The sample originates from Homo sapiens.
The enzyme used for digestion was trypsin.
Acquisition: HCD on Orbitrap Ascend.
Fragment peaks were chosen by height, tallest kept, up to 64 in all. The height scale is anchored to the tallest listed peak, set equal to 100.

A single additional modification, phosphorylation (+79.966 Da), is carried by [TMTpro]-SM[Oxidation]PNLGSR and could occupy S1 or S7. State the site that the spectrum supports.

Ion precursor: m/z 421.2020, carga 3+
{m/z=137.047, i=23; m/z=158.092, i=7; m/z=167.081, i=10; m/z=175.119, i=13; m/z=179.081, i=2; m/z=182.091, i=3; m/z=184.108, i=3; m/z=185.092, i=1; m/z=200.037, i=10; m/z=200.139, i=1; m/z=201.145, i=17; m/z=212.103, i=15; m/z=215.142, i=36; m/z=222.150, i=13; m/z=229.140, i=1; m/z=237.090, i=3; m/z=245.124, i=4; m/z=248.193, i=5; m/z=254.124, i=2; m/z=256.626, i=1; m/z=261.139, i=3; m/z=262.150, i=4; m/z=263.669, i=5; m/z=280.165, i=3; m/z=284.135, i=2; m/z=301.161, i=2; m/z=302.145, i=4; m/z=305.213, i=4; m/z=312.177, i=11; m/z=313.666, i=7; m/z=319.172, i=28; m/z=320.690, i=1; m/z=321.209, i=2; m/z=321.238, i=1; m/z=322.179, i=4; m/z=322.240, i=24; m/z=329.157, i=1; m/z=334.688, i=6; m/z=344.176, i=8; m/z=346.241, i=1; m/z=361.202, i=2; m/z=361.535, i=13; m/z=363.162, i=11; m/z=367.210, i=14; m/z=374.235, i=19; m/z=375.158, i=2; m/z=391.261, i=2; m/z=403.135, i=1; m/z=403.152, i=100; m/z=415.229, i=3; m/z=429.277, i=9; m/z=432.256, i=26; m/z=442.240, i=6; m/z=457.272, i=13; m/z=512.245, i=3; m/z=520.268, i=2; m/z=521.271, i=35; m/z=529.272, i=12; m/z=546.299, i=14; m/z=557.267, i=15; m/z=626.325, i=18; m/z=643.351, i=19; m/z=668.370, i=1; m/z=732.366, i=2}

The site is S1: [TMTpro]-S[Phospho]M[Oxidation]PNLGSR. S1 accounts for y3 at 319.172, y4 at 432.256 and y6 at 643.351, which S7 cannot do.

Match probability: 0.99
Peaks accounted for: 158.092 y1-NH3; 175.119 y1; 245.124 y2-NH3; 262.150 y2; 301.161 y3-H2O; 302.145 y3-NH3; 305.213 tag ion; 313.666 y6-NH3++; 319.172 y3; 322.179 y6++; 415.229 y4-NH3; 432.256 y4; 521.271 b2-H3PO4; 529.272 y5-NH3; 546.299 y5; 626.325 y6-NH3; 643.351 y6; 732.366 b4-H3PO4